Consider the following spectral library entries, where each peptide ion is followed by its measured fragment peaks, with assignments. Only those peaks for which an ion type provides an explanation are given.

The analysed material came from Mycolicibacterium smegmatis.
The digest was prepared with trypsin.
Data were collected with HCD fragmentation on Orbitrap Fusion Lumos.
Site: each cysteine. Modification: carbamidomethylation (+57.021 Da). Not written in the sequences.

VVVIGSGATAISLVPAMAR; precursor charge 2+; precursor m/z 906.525
productMz: 171.148 | int: 0.19 | label: a2
productMz: 175.119 | int: 0.11 | label: y1
productMz: 199.143 | int: 0.56 | label: b2
productMz: 298.211 | int: 0.50 | label: b3
productMz: 369.249 | int: 0.10 | label: int(VVIG)
productMz: 545.284 | int: 1.00 | label: y5
productMz: 644.352 | int: 0.30 | label: y6
productMz: 683.400 | int: 0.11 | label: b8
productMz: 757.433 | int: 0.19 | label: y7
productMz: 837.475 | int: 0.14 | label: b10-H2O
productMz: 844.467 | int: 0.74 | label: y8
productMz: 957.550 | int: 0.51 | label: y9
productMz: 1028.585 | int: 0.36 | label: y10
productMz: 1129.634 | int: 0.44 | label: y11
productMz: 1200.672 | int: 0.16 | label: y12
productMz: 1257.693 | int: 0.22 | label: y13
productMz: 1344.724 | int: 0.20 | label: y14
productMz: 1401.740 | int: 0.46 | label: y15
productMz: 1514.825 | int: 0.14 | label: y16
Reliability: very high

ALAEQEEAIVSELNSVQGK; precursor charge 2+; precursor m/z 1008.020
productMz: 157.133 | int: 0.12 | label: a2
productMz: 185.128 | int: 0.27 | label: b2
productMz: 201.086 | int: 0.25 | label: int(AE)
productMz: 204.133 | int: 0.18 | label: y2
productMz: 240.097 | int: 0.10 | label: int(EQ-H2O)
productMz: 256.164 | int: 0.21 | label: b3
productMz: 258.108 | int: 0.17 | label: int(EQ)
productMz: 314.181 | int: 0.15 | label: y3-H2O
productMz: 315.165 | int: 0.22 | label: y3-NH3
productMz: 329.145 | int: 0.15 | label: int(AEQ)
productMz: 332.191 | int: 0.30 | label: y3
productMz: 385.207 | int: 0.10 | label: b4
productMz: 431.259 | int: 0.18 | label: y4
productMz: 458.186 | int: 0.14 | label: int(AEQE)
productMz: 513.266 | int: 0.08 | label: b5
productMz: 518.292 | int: 0.22 | label: y5
productMz: 615.313 | int: 0.07 | label: y6-NH3
productMz: 632.334 | int: 0.32 | label: y6
productMz: 745.417 | int: 0.25 | label: y7
productMz: 771.351 | int: 0.24 | label: b7
productMz: 842.385 | int: 0.38 | label: b8
productMz: 874.461 | int: 0.18 | label: y8
productMz: 944.462 | int: 0.12 | label: y9-NH3
productMz: 955.470 | int: 0.14 | label: b9
productMz: 961.490 | int: 1.00 | label: y9
productMz: 1054.535 | int: 0.08 | label: b10
productMz: 1060.557 | int: 0.93 | label: y10
productMz: 1173.644 | int: 0.38 | label: y11
productMz: 1244.677 | int: 0.28 | label: y12
productMz: 1373.718 | int: 0.15 | label: y13
productMz: 1502.759 | int: 0.14 | label: y14
Reliability: very high